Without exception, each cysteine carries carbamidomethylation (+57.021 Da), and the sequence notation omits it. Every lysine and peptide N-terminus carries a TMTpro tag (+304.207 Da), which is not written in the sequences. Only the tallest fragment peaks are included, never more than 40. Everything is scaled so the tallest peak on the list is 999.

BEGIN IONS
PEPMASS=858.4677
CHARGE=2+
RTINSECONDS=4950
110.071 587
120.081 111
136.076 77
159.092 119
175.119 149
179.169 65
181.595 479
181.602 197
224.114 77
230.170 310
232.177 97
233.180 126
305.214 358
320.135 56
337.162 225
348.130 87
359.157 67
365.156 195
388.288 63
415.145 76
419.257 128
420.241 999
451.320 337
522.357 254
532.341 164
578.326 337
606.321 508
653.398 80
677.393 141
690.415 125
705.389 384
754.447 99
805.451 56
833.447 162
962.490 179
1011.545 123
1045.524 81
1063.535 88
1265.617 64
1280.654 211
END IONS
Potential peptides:
1) DWVQETMAK	99%
Modified residues: only the fixed ones
Molecular formula: C64[13C]14H124N14[15N]4O22S
Theoretical neutral mass: 1714.9209 Da
Matched intensity: 55%
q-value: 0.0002
Measured neutral mass: 1714.921 Da
Residues whose order the peaks leave open: none
Peak assignments: 420.241 -> b1 | 606.321 -> b2 | 705.389 -> b3 | 305.214 -> tag ion | 451.320 -> y1 | 578.326 -> a2 | 522.357 -> y2 | 962.490 -> b5 | 833.447 -> b4 | 677.393 -> a3 | 1011.545 -> y6 | 159.092 -> immonium W | 754.447 -> y4 | 1063.535 -> b6 | 1045.524 -> b6-H2O | 653.398 -> y3 | 359.157 -> int. QET | 1265.617 -> b8 | 805.451 -> a4

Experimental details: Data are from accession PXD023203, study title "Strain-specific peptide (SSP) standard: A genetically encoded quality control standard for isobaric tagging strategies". The sample was obtained from Mus musculus. The sample: material: liver; mixed channels: liver from 8 mouse strains (129S1/SvImJ, A/J, C57BL/6J, CAST/EiJ, NOD/ShiLtJ, NZO/HlLtJ, PWK/PhJ, WSB/EiJ). The protein sample was treated with trypsin for digestion. The fragmentation method was HCD, and the measurements were made on Orbitrap Eclipse.